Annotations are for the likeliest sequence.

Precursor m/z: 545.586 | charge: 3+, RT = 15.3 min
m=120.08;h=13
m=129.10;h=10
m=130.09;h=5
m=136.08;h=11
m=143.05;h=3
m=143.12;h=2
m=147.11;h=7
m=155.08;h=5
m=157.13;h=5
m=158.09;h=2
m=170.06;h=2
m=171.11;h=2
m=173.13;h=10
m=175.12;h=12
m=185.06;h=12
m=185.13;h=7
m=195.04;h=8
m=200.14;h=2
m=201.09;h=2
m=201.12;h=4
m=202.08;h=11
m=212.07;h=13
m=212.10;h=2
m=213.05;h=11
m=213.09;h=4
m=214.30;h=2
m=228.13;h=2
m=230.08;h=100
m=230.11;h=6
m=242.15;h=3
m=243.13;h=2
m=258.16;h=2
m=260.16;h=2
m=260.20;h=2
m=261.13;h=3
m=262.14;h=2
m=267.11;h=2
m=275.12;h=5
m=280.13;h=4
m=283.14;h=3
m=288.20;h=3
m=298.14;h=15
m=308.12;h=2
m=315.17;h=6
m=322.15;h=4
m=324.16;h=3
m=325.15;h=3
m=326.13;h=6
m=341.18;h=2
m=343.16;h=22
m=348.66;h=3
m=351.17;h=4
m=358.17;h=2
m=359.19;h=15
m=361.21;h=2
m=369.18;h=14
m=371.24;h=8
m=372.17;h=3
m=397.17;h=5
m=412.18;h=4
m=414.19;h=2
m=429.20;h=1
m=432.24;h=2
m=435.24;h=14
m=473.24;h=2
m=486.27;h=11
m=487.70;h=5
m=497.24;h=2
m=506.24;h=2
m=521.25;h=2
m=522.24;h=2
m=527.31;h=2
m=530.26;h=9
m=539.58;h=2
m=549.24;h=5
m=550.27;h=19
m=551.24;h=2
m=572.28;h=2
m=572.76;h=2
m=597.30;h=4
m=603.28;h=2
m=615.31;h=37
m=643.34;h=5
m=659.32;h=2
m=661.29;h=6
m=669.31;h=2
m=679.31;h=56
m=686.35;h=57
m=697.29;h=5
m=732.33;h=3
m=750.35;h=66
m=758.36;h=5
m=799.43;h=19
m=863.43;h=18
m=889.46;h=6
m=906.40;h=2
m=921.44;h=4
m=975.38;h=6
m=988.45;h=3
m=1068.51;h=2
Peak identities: {"147.11": "y1 +K", "262.14": "y2 +D", "359.19": "y3 +P", "473.24": "y4 +N", "530.26": "y5 +G", "643.34": "y6 +L", "758.36": "y7 +D", "921.44": "y8 +Y", "1068.51": "y9 +F", "603.28": "y10 2+ +H", "129.10": "y1-H2O", "130.09": "y1-NH3", "341.18": "y3-H2O", "283.14": "b3-H2O", "412.18": "b4-H2O", "549.24": "b5-H2O", "275.12": "b5-H2O 2+", "697.29": "b6-NH3", "348.66": "b6-H2O 2+", "975.38": "b8-NH3", "487.70": "b8-H2O 2+", "572.76": "b10-H2O 2+", "539.58": "precursor-H2O 3+", "120.08": "immonium F", "136.08": "immonium Y"}
Peptide matches: {"QATEHFYDLGNPDK": "80%", "QTAEHFYDLGNPDK": "15%"}
The peaks leave doubt about the order of one residue pair.

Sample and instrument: Proteolysis: trypsin. Peptides were fragmented with HCD and the spectra were recorded on Q Exactive HF.